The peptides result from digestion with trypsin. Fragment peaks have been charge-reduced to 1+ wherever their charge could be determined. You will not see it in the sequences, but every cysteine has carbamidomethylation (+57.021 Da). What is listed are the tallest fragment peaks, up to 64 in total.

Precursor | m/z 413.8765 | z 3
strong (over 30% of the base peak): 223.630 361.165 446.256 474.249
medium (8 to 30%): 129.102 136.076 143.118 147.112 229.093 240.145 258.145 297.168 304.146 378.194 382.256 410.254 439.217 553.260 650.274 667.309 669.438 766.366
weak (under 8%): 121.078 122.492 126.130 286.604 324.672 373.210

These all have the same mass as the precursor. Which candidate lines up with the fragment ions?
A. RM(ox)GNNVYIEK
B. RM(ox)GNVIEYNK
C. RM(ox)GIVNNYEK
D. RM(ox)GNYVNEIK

(C)

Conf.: high, 99%
Labelled peaks:
b4	474.249
b3	361.165
a4	446.256
y5	667.309
imm Y	136.076
y2-H2O	258.145
b3-CH4SO	297.168
NN internal	229.093
b2-CH4SO	240.145
y3	439.217
y1	147.112
y4	553.260
b2	304.146
y1-H2O	129.102
y6	766.366
y5-NH3	650.274